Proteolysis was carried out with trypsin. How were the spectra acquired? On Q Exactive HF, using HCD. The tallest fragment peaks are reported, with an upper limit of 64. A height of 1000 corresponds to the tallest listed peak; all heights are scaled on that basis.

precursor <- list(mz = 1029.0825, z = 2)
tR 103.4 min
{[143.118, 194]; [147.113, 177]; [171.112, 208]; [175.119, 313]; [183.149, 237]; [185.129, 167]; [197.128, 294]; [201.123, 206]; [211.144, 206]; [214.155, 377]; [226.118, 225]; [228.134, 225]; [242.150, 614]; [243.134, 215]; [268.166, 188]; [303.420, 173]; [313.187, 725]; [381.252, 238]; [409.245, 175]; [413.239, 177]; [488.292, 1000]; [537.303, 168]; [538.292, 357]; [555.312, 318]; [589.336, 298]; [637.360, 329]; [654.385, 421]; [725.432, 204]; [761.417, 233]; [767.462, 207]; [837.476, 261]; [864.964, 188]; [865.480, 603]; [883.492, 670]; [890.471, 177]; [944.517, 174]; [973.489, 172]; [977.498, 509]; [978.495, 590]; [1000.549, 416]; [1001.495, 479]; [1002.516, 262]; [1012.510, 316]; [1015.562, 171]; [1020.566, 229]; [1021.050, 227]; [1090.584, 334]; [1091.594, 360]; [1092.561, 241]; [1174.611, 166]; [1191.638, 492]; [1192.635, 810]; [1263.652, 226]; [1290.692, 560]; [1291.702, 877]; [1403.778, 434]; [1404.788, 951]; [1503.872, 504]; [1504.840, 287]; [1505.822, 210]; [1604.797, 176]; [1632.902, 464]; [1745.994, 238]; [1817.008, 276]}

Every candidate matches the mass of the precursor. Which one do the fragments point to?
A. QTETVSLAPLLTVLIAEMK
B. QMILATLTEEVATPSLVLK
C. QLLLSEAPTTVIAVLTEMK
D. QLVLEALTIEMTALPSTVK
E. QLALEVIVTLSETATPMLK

The answer is E. Matched b and y ions stand at 1 for A, 1 for B, 2 for C, 6 for D and 15 for E.

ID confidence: high
Peaks accounted for:
488.292 y4
1291.702 y12 M+1
313.187 b3
242.150 b2
978.495 y9 M+1
1290.692 y12
977.498 y9
1191.638 y11
1403.778 y13
654.385 b6
214.155 a2
1091.594 y10 M+1
538.292 b5-NH3
1090.584 y10
637.360 b6-NH3
555.312 b5
589.336 y5
761.417 y7
1020.566 p-NH3^2+
767.462 b7
413.239 internal-ALEV
890.471 y8
147.113 y1
409.245 b4-NH3
537.303 b5-H2O
1174.611 y11-NH3